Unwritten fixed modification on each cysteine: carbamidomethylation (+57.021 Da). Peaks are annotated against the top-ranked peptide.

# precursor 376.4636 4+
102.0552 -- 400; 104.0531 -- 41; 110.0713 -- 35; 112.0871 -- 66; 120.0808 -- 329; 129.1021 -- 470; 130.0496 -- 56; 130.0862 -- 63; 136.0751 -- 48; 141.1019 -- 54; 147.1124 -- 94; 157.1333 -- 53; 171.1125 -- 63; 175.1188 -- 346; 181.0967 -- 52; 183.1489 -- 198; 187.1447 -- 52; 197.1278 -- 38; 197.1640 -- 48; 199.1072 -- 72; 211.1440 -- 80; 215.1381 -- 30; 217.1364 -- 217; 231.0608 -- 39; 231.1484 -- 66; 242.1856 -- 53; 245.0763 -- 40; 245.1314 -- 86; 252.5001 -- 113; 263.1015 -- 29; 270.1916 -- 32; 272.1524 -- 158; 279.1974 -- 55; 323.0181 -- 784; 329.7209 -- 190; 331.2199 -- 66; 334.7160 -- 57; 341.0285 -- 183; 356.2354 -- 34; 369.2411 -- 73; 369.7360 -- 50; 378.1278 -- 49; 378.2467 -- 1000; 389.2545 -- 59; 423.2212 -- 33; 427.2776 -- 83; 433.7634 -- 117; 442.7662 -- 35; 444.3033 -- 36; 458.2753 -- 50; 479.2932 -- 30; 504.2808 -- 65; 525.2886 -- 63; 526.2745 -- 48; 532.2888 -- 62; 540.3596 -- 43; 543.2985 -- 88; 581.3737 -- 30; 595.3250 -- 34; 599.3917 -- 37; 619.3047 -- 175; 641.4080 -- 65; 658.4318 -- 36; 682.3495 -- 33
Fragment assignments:
y1 +R 175.1188
y2 +R 331.2199
y3 +I 444.3033
y4^2 +I 279.1974
y5 +T 658.4318
y5^2 329.7209
y6^2 +P 378.2467
y6^3 252.5001
y7^2 +E 442.7662
b2 +KI 242.1856
b3 +F 389.2545
b4 +D 504.2808
b5 +D 619.3047
y3-NH3 427.2776
y4-NH3 540.3596
y5-NH3 641.4080
y6-H2O^2 369.2411
y6-NH3^2 369.7360
y7-H2O^2 433.7634
int PT-CO 171.1125
int PT-H2O 181.0967
int TI-CO 187.1447
int TI-H2O 197.1278
int PT 199.1072
int TI 215.1381
int DD 231.0608
int DE 245.0763
int FD 263.1015
int IR 270.1916
int FDD 378.1278
int PTIIR 581.3737
immonium E 102.0552
immonium R-NH3 112.0871
immonium F 120.0808
Candidate: KIFDDEPTIIRR - confident, 99%
Chemical formula: C67H111N19O20
Theoretical neutral mass: 1501.8253 Da
Mass error: +0.0 ppm
Matched intensity: 55%
Bonds covered: 10 of 11
Source protein: UMP-CMP kinase 2, mitochondrial (CMPK2, Q5EBM0)
Protein positions: 293-304
Species: Homo sapiens
Neutral mass: 1501.825 Da

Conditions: Sample species: Homo sapiens. Conditions of this sample: material: ejaculated spermatozoa. Proteins were cut into peptides with trypsin. Tandem mass spectra were obtained by HCD.